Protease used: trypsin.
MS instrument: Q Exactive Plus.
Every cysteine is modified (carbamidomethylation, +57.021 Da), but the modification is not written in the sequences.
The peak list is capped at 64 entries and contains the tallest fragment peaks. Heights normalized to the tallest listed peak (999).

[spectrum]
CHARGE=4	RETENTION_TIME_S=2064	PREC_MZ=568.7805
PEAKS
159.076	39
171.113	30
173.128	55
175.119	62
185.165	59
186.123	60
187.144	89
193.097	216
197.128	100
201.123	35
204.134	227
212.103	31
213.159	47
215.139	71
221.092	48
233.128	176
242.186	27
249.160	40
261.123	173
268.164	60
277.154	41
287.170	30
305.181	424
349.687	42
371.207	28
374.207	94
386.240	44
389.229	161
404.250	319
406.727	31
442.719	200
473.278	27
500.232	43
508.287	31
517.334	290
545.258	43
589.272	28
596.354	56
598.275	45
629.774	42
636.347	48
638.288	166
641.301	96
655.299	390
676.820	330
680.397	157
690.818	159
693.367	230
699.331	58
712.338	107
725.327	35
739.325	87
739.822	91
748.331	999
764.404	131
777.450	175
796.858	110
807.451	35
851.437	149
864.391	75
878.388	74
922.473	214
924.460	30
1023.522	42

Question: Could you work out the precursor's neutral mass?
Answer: 2271.093 Da = 4 × (m/z − 1.00728).

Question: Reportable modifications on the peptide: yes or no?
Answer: No, none to report.

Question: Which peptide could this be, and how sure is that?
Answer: {"GYFEDRRPSSNADPYIVTGK": "secure"}

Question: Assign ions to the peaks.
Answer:
159.076 → int(TG)
173.128 → int(VT-28)
185.165 → int(IV-28)
186.123 → y2-18
193.097 → a2
201.123 → int(VT)
204.134 → y2
213.159 → int(IV)
221.092 → b2
233.128 → int(PY-28)
249.160 → int(YI-28)
261.123 → int(PY)
277.154 → int(YI)
287.170 → y3-18
305.181 → y3
374.207 → int(PYI)
386.240 → y4-18
389.229 → y7(2+)
404.250 → y4
473.278 → int(PYIV)
517.334 → y5
589.272 → b10-18(2+)
598.275 → b10(2+)
655.299 → b11(2+)
680.397 → y6
690.818 → b12(2+)
739.325 → b13-18(2+)
739.822 → b13-17(2+)
748.331 → b13(2+)
777.450 → y7
796.858 → b14(2+)
878.388 → b15(2+)

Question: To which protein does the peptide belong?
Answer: Glutamine synthetase (PTTT1_LOCUS15412, A0A8J9X178), residues 288 to 307.